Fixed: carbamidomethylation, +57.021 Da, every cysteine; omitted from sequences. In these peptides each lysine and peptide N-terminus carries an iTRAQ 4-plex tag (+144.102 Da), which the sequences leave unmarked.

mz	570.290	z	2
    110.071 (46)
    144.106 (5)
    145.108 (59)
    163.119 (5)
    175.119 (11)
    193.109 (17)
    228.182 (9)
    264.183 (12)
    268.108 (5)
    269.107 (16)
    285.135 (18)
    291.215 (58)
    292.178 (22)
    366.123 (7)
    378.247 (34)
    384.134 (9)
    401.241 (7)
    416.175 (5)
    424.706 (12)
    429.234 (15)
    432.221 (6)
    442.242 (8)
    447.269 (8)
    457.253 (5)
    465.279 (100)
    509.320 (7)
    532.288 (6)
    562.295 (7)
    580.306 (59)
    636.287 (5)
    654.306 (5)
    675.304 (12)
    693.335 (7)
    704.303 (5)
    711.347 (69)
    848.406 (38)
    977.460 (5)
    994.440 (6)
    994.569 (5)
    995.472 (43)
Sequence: FHMDSSK
Confidence: near certain, 99%
Modified residues: only the fixed ones | Intensity explained: 77% | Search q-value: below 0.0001 | Neutral mass: 1138.565 Da | Order taken from the database: none
Fragment ions:
110.071  H immonium
145.108  intact tag
264.183  a1
269.107  HM internal
291.215  y1
292.178  b1
378.247  y2
384.134  HMD internal
401.241  a2
424.706  y6++
429.234  b2
447.269  y3-H2O
465.279  y3
532.288  a3
562.295  y4-H2O
580.306  y4
675.304  b4
693.335  y5-H2O
711.347  y5
848.406  y6

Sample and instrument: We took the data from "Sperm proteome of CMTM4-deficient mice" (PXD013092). The sample was sourced from Mus musculus. Cleavage enzyme: trypsin. Acquired on Q Exactive.